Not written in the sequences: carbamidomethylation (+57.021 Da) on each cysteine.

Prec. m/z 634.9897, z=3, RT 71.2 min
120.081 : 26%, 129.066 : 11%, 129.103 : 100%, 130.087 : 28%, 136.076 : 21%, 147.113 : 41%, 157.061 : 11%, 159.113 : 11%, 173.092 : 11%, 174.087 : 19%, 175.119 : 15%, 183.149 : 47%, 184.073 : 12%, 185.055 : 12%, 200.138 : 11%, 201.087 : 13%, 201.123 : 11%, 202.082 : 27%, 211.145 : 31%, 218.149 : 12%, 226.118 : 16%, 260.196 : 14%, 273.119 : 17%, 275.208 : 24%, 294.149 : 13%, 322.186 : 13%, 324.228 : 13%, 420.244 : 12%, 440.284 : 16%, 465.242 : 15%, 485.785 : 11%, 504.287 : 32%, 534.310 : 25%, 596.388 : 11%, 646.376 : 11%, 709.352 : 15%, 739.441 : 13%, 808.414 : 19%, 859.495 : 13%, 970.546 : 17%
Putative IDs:
1. NSAAESVDQYVHLVDKK [very likely]
Elemental formula: C82H131N23O29; Monoisotopic mass: 1901.9483 Da; Precursor mass error: -0.5 ppm; Explained intensity: 42%; Cleavages seen: 5 of 16; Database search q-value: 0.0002; Protein: ATP-dependent RNA helicase RhlE (rhlE, B4ESW0); Protein's organism: Proteus mirabilis; Observed mass: 1901.947 Da; Order not shown by the fragments: N1-S2, A4-V11, H12-D15
Labelled peaks:
120.081 : 26% <unassigned>, 129.066 : 11% <unassigned>, 129.103 : 100% <y1-H2O>, 130.087 : 28% <y1-NH3>, 136.076 : 21% <immonium Y>, 147.113 : 41% <y1>, 157.061 : 11% <unassigned>, 159.113 : 11% <unassigned>, 173.092 : 11% <unassigned>, 174.087 : 19% <a2>, 175.119 : 15% <unassigned>, 183.149 : 47% <unassigned>, 184.073 : 12% <b2-H2O>, 185.055 : 12% <b2-NH3>, 200.138 : 11% <unassigned>, 201.087 : 13% <unassigned>, 201.123 : 11% <unassigned>, 202.082 : 27% <b2>, 211.145 : 31% <unassigned>, 218.149 : 12% <unassigned>, 226.118 : 16% <unassigned>, 260.196 : 14% <unassigned>, 273.119 : 17% <b3>, 275.208 : 24% <y2>, 294.149 : 13% <unassigned>, 322.186 : 13% <unassigned>, 324.228 : 13% <unassigned>, 420.244 : 12% <unassigned>, 440.284 : 16% <unassigned>, 465.242 : 15% <int HLVD>, 485.785 : 11% <unassigned>, 504.287 : 32% <unassigned>, 534.310 : 25% <unassigned>, 596.388 : 11% <unassigned>, 646.376 : 11% <unassigned>, 709.352 : 15% <unassigned>, 739.441 : 13% <y6>, 808.414 : 19% <unassigned>, 859.495 : 13% <unassigned>, 970.546 : 17% <unassigned>

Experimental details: The study covers Candida albicans and Proteus mirabilis HI4320. Experimental condition: strain: HI4320; medium: KBM cell culture medium; treatment: none (unconditioned medium); time: 5 h. Digestion of the proteins employed trypsin. The spectra were recorded on Q Exactive HF.